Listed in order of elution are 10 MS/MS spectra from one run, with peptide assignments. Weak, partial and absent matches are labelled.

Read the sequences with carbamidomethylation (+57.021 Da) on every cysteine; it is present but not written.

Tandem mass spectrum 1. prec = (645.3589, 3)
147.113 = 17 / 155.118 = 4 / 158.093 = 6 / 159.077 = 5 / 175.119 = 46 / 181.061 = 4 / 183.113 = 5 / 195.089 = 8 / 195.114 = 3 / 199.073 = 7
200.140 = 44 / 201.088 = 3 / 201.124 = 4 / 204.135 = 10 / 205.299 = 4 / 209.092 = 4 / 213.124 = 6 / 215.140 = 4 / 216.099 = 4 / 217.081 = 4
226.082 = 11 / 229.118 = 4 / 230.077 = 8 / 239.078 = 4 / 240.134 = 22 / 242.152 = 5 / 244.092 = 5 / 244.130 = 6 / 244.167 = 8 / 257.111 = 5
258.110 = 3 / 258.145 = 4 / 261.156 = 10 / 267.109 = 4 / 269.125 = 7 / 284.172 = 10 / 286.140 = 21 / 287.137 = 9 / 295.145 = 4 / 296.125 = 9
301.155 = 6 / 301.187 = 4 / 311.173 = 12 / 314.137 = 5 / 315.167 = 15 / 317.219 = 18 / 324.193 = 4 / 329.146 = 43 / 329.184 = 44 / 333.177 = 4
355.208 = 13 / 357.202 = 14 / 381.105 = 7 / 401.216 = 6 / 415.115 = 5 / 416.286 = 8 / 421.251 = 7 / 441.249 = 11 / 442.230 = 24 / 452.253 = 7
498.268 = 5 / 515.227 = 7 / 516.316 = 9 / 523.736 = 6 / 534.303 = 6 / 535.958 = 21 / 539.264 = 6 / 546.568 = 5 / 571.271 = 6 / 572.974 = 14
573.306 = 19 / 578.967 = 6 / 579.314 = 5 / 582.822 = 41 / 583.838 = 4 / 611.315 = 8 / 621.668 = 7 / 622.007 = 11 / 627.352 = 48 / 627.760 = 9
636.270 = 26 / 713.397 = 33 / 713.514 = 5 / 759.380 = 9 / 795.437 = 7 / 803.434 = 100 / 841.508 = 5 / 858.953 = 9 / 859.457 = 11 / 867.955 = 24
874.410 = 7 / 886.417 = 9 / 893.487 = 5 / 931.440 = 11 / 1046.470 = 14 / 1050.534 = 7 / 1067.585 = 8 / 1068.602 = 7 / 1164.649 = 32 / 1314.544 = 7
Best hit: AKEPSEKPPEKPSKPER
Confidence: 0.99
What each peak is:
mz,ion
803.434,y14++
175.119,y1
200.140,b2
329.184,b3
582.822,y10++
713.397,y6
1164.649,y10
442.230,KEPS internal
867.955,y15++
535.958,y14+++
357.202,y6++
311.173,b3-H2O
859.457,y15-H2O++ iso1
622.007,y16+++ iso1
296.125,EPS-H2O internal
858.953,y15-H2O++
287.137,y2-NH3
1067.585,y9
421.251,y7++
452.253,EKPP internal
621.668,y16+++
534.303,y9++
158.093,y1-NH3
401.216,y3
183.113,b2-NH3
314.137,EPS internal
301.187,a3

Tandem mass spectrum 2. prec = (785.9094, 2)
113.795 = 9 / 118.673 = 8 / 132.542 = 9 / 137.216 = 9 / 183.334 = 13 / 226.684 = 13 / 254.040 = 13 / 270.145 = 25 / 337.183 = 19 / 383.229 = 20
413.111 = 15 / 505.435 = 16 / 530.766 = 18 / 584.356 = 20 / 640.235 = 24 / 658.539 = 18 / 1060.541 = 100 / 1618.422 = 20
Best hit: APTIQPQHSHEAVR
Confidence: 0.60
Lower-ranked matches: another sequence or form 0.40
What each peak is:
mz,ion
1060.541,y9
270.145,b3
383.229,b4
530.766,y9++

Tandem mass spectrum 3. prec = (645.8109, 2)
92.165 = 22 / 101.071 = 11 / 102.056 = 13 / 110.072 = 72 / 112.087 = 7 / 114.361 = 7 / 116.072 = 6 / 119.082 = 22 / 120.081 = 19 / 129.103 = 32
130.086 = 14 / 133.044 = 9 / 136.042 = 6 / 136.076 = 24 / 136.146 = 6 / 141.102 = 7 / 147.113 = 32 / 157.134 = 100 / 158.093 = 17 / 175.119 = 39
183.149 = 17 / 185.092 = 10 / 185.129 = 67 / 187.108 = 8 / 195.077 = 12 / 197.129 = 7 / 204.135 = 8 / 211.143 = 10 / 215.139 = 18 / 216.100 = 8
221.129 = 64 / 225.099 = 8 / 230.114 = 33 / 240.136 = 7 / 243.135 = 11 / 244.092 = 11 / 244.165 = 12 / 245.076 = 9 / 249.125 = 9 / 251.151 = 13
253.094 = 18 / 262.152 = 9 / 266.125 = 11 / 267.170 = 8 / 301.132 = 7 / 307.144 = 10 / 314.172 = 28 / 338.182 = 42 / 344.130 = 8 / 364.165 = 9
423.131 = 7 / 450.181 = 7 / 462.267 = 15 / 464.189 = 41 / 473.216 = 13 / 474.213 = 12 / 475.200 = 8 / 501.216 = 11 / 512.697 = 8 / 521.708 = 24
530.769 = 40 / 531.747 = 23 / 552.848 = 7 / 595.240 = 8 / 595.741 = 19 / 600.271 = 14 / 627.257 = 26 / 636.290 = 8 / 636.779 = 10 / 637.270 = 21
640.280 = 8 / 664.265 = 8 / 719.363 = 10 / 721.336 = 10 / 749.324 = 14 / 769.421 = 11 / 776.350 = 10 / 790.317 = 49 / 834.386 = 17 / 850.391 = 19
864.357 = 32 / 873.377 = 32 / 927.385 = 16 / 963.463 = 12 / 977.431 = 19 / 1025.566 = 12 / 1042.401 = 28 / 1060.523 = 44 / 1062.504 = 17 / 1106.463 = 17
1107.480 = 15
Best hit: AIEIDEQQGCK
Confidence: 0.99
What each peak is:
mz,ion
157.134,a2
185.129,b2
129.103,y1-H2O
147.113,y1
864.357,y7
314.172,b3
977.431,y8
130.086,y1-NH3
749.324,y6
102.056,imm(E)
474.213,y4-H2O
101.071,imm(Q)
307.144,y2
133.044,imm(C(cam))
364.165,y3
475.200,y4-NH3

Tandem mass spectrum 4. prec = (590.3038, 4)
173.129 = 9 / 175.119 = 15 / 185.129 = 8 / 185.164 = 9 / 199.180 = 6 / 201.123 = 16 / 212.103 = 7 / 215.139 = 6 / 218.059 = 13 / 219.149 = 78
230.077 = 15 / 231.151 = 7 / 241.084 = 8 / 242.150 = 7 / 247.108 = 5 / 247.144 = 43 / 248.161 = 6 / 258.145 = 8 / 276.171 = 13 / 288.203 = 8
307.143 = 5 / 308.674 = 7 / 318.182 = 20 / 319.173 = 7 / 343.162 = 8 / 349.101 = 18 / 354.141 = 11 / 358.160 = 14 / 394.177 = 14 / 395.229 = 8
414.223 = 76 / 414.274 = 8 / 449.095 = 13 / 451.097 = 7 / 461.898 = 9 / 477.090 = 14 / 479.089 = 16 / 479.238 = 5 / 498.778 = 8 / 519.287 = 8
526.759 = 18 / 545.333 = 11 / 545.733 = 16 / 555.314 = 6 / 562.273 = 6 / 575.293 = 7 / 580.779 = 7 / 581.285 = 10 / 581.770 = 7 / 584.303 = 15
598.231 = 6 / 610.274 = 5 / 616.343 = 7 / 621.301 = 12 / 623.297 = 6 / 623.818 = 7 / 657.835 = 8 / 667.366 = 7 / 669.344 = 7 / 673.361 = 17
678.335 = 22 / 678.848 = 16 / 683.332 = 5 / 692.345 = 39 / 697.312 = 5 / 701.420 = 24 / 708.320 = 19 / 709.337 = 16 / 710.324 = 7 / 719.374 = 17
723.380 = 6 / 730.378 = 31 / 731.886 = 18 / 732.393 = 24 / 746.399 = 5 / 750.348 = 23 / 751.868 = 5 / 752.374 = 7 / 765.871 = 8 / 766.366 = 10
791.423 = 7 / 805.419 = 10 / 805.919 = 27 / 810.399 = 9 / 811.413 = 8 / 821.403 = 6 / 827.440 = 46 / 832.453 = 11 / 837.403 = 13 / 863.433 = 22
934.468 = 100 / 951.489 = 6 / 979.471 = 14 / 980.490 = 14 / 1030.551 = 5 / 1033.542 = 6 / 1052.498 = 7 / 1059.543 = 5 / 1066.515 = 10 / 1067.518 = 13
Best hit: TDHGADIVSRPPHFPGGPSLGSR with an M+1 precursor
Confidence: 0.90
What each peak is:
mz,ion
414.223,y9++
827.440,y9
692.345,b13++
730.378,y8
526.759,b10++
673.361,y7
175.119,y1
354.141,b3
581.285,b17+++
766.366,b14++ iso1
810.399,y9-NH3
461.898,b13+++
519.287,y5
765.871,b14++
258.145,SLG internal
623.818,b12++
319.173,y3
212.103,PGG internal
575.293,b11++
1052.498,b10
710.324,b7
308.674,y6++
616.343,y6
562.273,b16+++
479.238,y10-NH3++
683.332,b13-H2O++

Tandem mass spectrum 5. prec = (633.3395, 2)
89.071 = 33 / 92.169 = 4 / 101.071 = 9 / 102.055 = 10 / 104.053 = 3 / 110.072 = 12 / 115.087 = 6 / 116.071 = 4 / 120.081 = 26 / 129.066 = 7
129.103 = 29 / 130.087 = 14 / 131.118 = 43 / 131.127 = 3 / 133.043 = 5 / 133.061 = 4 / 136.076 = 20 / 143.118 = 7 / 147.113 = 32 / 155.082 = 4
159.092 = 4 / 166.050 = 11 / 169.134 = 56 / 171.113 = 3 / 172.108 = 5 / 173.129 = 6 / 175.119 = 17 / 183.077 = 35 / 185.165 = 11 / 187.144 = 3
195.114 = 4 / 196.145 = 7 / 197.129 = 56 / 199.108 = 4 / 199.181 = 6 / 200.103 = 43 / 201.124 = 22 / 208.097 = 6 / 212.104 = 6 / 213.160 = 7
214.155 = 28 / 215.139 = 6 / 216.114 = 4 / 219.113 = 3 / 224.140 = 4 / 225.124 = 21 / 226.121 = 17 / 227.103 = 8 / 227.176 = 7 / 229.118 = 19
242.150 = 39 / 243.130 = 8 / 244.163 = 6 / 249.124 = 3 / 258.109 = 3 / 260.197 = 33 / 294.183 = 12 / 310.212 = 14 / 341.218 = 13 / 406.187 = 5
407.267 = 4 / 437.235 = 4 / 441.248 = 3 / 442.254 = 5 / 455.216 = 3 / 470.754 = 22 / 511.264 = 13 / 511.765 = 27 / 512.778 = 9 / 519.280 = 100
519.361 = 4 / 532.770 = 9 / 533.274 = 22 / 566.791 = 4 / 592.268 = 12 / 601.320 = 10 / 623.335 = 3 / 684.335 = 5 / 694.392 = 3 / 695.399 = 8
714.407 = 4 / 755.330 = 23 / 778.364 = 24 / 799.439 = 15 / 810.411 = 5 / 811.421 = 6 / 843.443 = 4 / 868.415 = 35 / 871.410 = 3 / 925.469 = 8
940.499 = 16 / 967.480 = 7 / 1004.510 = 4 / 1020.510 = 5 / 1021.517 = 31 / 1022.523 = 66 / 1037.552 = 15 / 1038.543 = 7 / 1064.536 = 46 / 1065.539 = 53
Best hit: VEPPELPEDLK
Confidence: 0.99
What each peak is:
mz,ion
519.280,y9++
260.197,y2
147.113,y1
129.103,y1-H2O
201.124,a2
470.754,y8++
229.118,b2
940.499,y8
1037.552,y9
130.087,y1-NH3
601.320,y5
102.055,imm(E)
843.443,y7
714.407,y6

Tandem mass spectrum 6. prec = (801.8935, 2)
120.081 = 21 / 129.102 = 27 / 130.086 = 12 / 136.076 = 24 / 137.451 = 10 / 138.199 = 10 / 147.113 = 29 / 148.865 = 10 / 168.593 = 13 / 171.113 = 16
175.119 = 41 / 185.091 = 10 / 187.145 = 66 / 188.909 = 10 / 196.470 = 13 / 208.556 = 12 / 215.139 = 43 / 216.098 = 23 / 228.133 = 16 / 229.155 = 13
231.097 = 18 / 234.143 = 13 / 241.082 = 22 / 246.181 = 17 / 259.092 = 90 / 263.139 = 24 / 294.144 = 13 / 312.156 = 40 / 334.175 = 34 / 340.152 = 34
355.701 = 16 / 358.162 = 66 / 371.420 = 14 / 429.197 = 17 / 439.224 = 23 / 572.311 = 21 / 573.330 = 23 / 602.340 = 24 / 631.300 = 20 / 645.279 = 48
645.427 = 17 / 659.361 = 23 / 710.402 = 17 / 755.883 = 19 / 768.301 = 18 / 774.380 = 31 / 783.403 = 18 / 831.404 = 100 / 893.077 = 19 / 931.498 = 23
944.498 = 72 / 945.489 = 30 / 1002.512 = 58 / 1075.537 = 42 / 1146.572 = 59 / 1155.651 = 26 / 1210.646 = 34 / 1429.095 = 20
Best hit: EEVVAMIGDGPCVVK
Confidence: 0.90
What each peak is:
mz,ion
831.404,y8
259.092,b2
944.498,y9
358.162,b3
1146.572,y11
1075.537,y10
340.152,b3-H2O
774.380,y7
147.113,y1
129.102,y1-H2O
602.340,y5
439.224,b4-H2O
659.361,y6
241.082,b2-H2O
231.097,a2
246.181,y2
171.113,VA internal
229.155,y2-NH3
130.086,y1-NH3

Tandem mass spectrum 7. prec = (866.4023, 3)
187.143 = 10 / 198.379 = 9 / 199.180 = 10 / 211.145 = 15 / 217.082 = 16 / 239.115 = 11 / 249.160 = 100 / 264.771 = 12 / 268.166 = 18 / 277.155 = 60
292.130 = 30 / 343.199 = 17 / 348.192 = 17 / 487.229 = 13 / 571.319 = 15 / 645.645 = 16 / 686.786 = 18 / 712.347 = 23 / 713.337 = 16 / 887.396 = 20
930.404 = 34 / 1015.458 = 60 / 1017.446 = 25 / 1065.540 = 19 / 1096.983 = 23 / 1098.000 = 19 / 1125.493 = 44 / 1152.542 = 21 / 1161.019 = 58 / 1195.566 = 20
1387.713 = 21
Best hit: LYAGYGLSESTGPHFMSSPYNYR
Confidence: 0.90
What each peak is:
mz,ion
249.160,a2
277.155,b2
1015.458,y18++
1161.019,y21++
1125.493,y20++
930.404,y16++
292.130,YAG internal
1017.446,y8
1096.983,y19++
712.347,y5
348.192,b3
217.082,SE internal

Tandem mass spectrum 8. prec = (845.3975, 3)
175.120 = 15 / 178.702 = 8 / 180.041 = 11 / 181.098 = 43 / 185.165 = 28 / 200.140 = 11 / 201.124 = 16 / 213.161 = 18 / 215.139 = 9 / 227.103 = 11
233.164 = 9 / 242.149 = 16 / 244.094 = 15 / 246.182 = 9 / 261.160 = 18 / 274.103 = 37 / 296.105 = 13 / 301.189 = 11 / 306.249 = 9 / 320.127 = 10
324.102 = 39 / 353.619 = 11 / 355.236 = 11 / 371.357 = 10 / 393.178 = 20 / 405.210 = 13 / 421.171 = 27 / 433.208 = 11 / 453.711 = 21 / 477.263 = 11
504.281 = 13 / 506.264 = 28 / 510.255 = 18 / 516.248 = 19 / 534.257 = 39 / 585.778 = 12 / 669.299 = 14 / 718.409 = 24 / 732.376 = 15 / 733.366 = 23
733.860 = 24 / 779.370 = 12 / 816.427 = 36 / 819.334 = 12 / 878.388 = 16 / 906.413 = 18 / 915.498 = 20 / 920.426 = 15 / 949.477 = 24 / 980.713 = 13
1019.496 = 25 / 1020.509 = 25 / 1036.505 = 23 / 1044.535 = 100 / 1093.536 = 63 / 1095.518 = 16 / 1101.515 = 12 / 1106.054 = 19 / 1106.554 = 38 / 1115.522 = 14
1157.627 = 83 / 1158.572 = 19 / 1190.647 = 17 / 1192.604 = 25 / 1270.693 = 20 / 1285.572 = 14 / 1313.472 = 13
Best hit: YCPPCHVSVELVGSCATLVTER
Confidence: 0.90
What each peak is:
mz,ion
1093.536,y10
324.102,b2
1106.554,y20++ iso1
1192.604,y11
1019.496,y9-NH3
949.477,y8
718.409,y6
1036.505,y9
1106.054,y20++
175.120,y1
504.281,y4
296.105,a2
405.210,y3

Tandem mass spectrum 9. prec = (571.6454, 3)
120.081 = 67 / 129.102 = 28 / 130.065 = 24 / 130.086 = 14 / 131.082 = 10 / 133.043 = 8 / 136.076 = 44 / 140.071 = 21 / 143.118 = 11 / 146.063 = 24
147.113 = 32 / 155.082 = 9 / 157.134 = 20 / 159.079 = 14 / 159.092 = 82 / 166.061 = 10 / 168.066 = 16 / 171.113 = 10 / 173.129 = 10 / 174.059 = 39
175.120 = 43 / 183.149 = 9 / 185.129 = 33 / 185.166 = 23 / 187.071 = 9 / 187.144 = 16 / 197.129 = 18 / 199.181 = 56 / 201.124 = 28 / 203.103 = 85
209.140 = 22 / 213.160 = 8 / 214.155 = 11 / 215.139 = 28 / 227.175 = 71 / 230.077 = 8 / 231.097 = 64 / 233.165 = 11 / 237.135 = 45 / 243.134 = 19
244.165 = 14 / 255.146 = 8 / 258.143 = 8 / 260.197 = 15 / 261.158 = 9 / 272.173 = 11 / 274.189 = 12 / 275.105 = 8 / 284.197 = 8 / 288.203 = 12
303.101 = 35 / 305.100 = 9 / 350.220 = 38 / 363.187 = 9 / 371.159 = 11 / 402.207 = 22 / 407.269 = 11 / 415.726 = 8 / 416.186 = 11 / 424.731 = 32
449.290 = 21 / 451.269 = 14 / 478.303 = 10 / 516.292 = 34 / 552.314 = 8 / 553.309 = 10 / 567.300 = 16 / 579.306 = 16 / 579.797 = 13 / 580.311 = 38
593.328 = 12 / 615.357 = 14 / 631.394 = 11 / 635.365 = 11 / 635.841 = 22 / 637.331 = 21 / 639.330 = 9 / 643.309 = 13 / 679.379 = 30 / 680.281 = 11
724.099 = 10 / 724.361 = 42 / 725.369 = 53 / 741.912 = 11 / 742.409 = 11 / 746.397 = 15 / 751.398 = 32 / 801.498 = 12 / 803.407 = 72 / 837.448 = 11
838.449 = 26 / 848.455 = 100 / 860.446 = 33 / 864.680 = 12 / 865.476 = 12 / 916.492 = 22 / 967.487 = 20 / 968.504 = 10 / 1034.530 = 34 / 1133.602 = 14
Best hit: TEIVHVWPGTDAFLK
Confidence: 0.99
What each peak is:
mz,ion
848.455,y8
203.103,a2
159.092,imm(W)
120.081,imm(F)
231.097,b2
350.220,IVH internal
580.311,b5
1034.530,y9
147.113,y1
424.731,y8++
751.398,y7
679.379,b6
129.102,y1-H2O
635.841,y11++
449.290,IVHV internal
567.300,y10++
260.197,y2
130.086,y1-NH3
1133.602,y10
593.328,y5
742.409,y13++ iso1
371.159,PGTD internal
407.269,y3
741.912,y13++
478.303,y4
552.314,a5
415.726,y8-H2O++

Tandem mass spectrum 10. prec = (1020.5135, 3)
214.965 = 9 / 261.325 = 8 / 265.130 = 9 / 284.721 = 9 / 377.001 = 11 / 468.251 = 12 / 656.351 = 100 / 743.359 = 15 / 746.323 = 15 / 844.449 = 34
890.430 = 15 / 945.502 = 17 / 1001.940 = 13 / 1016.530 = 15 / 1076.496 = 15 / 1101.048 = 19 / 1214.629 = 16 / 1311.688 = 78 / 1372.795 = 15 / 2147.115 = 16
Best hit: DSATLEEIPLTQTSDFPPTATPASAQTAAK
Confidence: 0.60
Lower-ranked matches: another sequence or form 0.40
What each peak is:
mz,ion
656.351,y14++
1311.688,y14
844.449,y9
1101.048,y22++
945.502,y10
1214.629,y13
746.323,b7
1016.530,y11

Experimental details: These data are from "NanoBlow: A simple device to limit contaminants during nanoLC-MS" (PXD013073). organism=Mus musculus. Whole mouse brain lysed in SDC, reduced/alkylated, trypsin digested, HLB-SPE cleanup; Easy-nLC 1000 with 7 cm C18-AQ column, 12 or 120 min gradients, Q Exactive positive mode, top-15 DDA HCD. Proteolysis: trypsin. Instrument: Q Exactive; fragmentation: HCD.